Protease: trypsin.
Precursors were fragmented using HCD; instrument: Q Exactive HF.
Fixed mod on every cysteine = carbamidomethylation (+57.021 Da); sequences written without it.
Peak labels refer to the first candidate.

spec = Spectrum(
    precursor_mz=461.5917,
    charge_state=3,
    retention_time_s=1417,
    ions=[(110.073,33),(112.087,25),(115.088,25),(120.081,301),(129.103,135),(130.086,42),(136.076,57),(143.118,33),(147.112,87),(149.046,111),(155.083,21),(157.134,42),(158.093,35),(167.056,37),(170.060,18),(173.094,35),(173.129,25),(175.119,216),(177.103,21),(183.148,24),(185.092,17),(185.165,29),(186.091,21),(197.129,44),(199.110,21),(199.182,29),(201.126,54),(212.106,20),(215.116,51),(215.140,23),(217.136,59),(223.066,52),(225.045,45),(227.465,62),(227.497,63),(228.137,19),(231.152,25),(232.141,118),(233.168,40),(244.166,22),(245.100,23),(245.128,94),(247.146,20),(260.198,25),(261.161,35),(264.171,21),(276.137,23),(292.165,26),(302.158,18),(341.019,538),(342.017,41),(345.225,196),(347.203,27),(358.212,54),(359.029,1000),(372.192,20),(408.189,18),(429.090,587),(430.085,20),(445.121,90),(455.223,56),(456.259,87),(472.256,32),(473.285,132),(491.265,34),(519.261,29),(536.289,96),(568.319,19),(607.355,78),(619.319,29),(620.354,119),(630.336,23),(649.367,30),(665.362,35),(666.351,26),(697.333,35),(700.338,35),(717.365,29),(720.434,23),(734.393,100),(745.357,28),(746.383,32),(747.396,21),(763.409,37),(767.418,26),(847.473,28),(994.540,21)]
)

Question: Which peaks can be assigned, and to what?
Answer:
175.12,y1
232.14,y2
345.23,y3
473.29,y4
620.35,y5
734.39,y6
847.47,y7
994.54,y8
292.17,b2
536.29,b4
649.37,b5
763.41,b6
158.09,y1-NH3
215.12,y2-NH3
456.26,y4-NH3
717.37,y6-NH3
619.32,y10-NH3²⁺
372.19,b3-NH3
519.26,b4-NH3
746.38,b6-NH3
264.17,a2
358.21,int PFI
408.19,int YPF
472.26,int PFIN
112.09,imm. R-NH3
120.08,imm. F
136.08,imm. Y

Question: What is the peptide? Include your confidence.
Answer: KYPFINFQIGR (99%)

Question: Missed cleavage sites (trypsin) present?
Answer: Yes, 1; the enzyme did not cut after K1.

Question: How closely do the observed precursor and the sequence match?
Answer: Theory gives m/z 461.5908; the error is then +1.9 ppm.

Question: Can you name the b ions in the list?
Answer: b2, b4, b5 and b6.

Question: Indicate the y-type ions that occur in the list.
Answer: y1, y2, y3, y4, y5, y6, y7 and y8.